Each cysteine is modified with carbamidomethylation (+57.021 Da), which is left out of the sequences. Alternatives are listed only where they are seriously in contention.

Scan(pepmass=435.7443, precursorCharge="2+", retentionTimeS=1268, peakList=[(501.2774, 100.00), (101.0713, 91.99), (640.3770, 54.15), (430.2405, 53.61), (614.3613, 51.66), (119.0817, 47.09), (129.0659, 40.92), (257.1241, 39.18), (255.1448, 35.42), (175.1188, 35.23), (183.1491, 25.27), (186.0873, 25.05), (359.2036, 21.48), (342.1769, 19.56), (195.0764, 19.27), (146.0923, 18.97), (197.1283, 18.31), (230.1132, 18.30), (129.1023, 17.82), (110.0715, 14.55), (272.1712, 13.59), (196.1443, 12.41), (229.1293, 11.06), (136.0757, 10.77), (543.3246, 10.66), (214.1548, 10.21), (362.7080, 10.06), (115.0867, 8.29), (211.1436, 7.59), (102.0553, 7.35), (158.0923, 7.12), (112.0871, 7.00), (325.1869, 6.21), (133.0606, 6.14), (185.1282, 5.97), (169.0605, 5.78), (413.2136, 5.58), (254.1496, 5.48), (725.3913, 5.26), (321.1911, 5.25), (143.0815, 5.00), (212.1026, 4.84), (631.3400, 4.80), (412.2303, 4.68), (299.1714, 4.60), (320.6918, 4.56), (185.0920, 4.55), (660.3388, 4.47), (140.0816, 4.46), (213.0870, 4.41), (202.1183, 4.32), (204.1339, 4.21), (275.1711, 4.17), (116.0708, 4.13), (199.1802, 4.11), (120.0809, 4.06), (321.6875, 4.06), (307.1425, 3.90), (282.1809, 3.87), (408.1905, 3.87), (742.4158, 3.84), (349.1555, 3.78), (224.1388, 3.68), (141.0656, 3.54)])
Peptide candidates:
#1 AGQIAASPR	99%
Modified residues: none
Formula: C36H63N13O12
Calculated mass: 869.4719 Da
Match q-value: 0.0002
Protein: Photosystem I iron-sulfur center (psaC, Q31QV2)
Protein positions: 36-44
Species: Synechococcus elongatus
Precursor neutral mass: 869.474 Da
Residues whose order the peaks leave open: A1-G2
What each peak is:
| m/z | ion |
|---|---|
| 101.0713 | a2 |
| 112.0871 | immonium R-NH3 |
| 115.0867 | AA-CO internal |
| 129.0659 | b2 |
| 143.0815 | AA internal |
| 158.0923 | y1-NH3 |
| 175.1188 | y1 |
| 185.0920 | SP internal |
| 185.1282 | IA internal |
| 186.0873 | GQ internal |
| 212.1026 | AAS-H2O internal |
| 229.1293 | a3 |
| 230.1132 | AAS internal |
| 255.1448 | y2-NH3 |
| 257.1241 | b3 |
| 272.1712 | y2 |
| 299.1714 | y6-NH3++ |
| 342.1769 | y3-NH3 |
| 359.2036 | y3 |
| 362.7080 | y7-H2O++ |
| 412.2303 | y4-H2O |
| 413.2136 | y4-NH3 |
| 430.2405 | y4 |
| 501.2774 | y5 |
| 614.3613 | y6 |
| 725.3913 | y7-NH3 |
| 742.4158 | y7 |

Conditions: Sample species: Synechococcus elongatus PCC 7942 = FACHB-805. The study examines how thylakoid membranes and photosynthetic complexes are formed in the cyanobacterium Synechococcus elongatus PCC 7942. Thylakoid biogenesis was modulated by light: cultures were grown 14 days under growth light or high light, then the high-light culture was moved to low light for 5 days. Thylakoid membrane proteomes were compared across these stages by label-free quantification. Conditions of this sample: strain: PCC 7942; material: isolated thylakoid membranes; genotype: wild type; medium: BG11; treatment: growth light (40 µmol photons m-2 s-1); time: 14 days. The protease here was trypsin. The data come from Q Exactive.